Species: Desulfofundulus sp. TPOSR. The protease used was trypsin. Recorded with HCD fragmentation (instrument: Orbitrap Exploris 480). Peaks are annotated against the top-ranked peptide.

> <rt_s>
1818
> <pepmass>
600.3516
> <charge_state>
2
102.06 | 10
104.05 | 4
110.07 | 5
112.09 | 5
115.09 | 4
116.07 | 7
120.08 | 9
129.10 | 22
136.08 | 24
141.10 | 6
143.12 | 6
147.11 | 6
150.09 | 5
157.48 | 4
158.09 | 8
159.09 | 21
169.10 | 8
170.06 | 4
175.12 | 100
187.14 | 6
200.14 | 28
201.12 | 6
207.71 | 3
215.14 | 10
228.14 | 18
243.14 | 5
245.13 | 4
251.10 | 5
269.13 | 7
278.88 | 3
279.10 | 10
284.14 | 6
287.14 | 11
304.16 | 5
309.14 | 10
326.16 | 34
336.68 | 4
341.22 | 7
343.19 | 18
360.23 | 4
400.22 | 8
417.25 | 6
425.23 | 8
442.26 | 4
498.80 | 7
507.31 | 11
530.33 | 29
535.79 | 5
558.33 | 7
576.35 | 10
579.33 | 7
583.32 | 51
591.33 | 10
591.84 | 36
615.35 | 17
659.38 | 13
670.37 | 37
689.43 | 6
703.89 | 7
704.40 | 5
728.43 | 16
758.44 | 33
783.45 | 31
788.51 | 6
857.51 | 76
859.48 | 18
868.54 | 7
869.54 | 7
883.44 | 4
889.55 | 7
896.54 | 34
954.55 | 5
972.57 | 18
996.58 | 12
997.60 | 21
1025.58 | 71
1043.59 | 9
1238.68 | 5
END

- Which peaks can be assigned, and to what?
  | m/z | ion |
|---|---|
| 175.12 | y1 +R |
| 304.16 | y2 +E |
| 417.25 | y3 +L |
| 530.33 | y4 +I |
| 659.38 | y5 +E |
| 758.44 | y6 +V |
| 857.51 | y7 +V |
| 507.31 | y8^2 +R |
| 343.19 | b2 +WR |
| 442.26 | b3 +V |
| 670.37 | b5 +VE |
| 783.45 | b6 +I |
| 896.54 | b7 +L |
| 1025.58 | b8 +E |
| 158.09 | y1-NH3 |
| 287.14 | y2-NH3 |
| 400.22 | y3-NH3 |
| 996.58 | y8-NH3 |
| 498.80 | y8-NH3^2 |
| 326.16 | b2-NH3 |
| 425.23 | b3-NH3 |
| 591.84 | prec-NH3^2 |
| 215.14 | internal EI-CO |
| 243.14 | internal EI |
| 102.06 | E immonium |
| 112.09 | R-NH3 immonium |
| 159.09 | W immonium |

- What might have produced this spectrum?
  WRVVEILER
P(correct): 99%
Competing matches: nothing close
Apparently also in the isolation window: NILMIGPTGVGK/2 at m/z 600.35, with y1 147.11, b2 228.14, b3 341.22, y6 558.33, y7 615.35, y8 728.43, y9 859.48, y10 972.57